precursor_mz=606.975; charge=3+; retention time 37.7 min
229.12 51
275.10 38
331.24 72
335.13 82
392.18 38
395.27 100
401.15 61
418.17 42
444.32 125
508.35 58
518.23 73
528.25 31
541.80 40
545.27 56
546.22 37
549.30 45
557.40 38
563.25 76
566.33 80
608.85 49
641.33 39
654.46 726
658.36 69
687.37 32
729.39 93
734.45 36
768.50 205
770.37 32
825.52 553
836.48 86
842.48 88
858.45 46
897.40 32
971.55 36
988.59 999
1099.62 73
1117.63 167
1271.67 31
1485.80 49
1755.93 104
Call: M[Oxidation]GELTANLHAYIDQVK, probability 0.60
Neutral mass: 1817.903 Da
Ion assignments:
1271.67 → y11
1485.80 → y13

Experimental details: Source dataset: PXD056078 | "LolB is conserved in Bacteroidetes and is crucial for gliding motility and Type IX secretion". Source organism: Flavobacterium johnsoniae. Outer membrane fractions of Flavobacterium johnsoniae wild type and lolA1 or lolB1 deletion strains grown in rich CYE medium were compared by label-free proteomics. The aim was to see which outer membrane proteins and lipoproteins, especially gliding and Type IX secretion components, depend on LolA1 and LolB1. Proteins were subjected to digestion with trypsin. Instrument of acquisition: timsTOF Pro.